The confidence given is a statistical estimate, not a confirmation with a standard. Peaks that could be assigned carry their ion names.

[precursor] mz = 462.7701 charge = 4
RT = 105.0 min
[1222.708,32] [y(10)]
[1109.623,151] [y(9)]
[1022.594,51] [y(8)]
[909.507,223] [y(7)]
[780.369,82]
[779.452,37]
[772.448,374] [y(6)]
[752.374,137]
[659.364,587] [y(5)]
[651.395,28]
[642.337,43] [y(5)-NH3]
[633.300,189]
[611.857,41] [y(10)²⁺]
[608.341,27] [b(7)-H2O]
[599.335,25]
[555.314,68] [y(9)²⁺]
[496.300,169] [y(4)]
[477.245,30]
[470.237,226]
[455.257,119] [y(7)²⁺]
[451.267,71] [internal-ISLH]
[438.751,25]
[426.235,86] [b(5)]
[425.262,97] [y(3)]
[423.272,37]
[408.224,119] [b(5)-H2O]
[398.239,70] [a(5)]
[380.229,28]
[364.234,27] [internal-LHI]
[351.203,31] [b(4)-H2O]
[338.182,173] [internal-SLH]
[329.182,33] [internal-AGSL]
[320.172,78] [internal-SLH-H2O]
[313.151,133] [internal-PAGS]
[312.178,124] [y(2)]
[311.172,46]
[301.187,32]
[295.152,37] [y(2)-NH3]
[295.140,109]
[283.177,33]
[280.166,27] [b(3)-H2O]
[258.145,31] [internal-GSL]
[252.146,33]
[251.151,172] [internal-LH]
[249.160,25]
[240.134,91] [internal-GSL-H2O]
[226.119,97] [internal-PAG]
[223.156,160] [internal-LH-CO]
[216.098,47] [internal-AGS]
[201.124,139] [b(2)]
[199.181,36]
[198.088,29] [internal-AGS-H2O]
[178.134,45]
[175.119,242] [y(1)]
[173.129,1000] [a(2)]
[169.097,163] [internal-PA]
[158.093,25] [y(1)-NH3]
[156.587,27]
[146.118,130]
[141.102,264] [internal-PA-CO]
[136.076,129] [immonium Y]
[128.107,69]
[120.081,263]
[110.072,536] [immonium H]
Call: SLPAGSLISLHIYALHR (confidence 99%)
Mods: none
Formula: C85H138N24O22
Calculated mass: 1847.0418 Da
Precursor error: +5.2 ppm
Explained intensity: 78%
Backbone bonds with an ion: 12 of 16
Protein's organism: Mus musculus
Observed mass: 1847.051 Da

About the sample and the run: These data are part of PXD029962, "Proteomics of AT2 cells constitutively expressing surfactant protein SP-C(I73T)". The origin of the sample is Mus musculus. Sample conditions: strain: C57BL/6J; material: isolated lung alveolar type 2 cells; genotype: Sftpc I73T knock-in with Emc3 deletion in AT2 cells (I73T/CreERT;Emc3 flox/flox). Proteins were cut into peptides with trypsin. Instrument used: Q Exactive HF. Fragmentation used: HCD.